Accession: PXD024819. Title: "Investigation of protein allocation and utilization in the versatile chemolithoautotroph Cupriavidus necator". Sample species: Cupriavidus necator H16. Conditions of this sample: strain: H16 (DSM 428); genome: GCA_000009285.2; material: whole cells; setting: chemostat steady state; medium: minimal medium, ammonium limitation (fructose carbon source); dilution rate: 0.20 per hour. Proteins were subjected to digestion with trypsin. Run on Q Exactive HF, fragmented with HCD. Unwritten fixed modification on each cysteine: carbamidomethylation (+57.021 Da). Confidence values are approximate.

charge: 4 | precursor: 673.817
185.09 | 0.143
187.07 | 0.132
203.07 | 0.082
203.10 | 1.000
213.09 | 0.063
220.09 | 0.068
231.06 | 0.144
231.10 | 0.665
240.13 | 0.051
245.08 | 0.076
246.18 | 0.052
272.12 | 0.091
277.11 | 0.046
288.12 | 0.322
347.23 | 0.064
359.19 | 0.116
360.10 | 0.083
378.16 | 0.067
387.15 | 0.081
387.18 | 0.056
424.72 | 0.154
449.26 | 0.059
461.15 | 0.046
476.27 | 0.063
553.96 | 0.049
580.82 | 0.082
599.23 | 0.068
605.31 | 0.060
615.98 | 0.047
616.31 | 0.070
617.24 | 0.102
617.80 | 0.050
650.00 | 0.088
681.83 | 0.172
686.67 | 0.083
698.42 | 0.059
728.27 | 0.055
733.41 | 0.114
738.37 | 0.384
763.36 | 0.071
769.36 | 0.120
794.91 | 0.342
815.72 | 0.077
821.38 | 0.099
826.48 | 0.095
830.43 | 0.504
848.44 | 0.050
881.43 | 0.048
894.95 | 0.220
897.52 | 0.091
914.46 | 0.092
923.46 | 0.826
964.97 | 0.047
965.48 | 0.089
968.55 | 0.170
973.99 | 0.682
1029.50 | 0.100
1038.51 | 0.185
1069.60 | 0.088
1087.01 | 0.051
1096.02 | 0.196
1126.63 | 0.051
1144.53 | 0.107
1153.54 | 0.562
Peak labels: 187.07 [internal-EG], 203.07 [internal-DD-28], 203.10 [a2], 213.09 [b2-18], 231.06 [internal-DD], 231.10 [b2], 245.08 [internal-DE], 246.18 [y2], 272.12 [internal-GVD], 288.12 [b3], 347.23 [y3], 359.19 [a4], 360.10 [internal-DDE], 387.15 [internal-GVDD], 387.18 [b4], 424.72 [y7^2], 461.15 [internal-DDET], 476.27 [y4], 553.96 [y14^3], 599.23 [b6-18], 605.31 [y5], 615.98 [y16^3], 616.31 [y16^3 iso1], 617.24 [b6], 617.80 [y10^2], 681.83 [y11^2], 728.27 [b7-18], 733.41 [y6], 738.37 [y12^2], 769.36 [y20^3], 794.91 [y13^2], 821.38 [y22^3], 830.43 [y14^2], 848.44 [y7], 894.95 [y15^2], 914.46 [y16-18^2], 923.46 [y16^2], 964.97 [y17-18^2], 965.48 [y17-17^2], 973.99 [y17^2], 1029.50 [y18-18^2], 1038.51 [y18^2], 1087.01 [y19-18^2], 1096.02 [y19^2], 1144.53 [y20-18^2], 1153.54 [y20^2]
Best candidate: TEGVDDETGEALIQRDDDKEETVK, very strong, 99%
Modified residues: none
Matched intensity: 86%
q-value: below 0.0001
Protein: Adenylate kinase (adk, Q0KE20)
Position in protein: 142-165
Taxon: Cupriavidus necator
Precursor neutral mass: 2691.239 Da
Residues the ladder does not order: T1-E2, R15-D17, V23-K24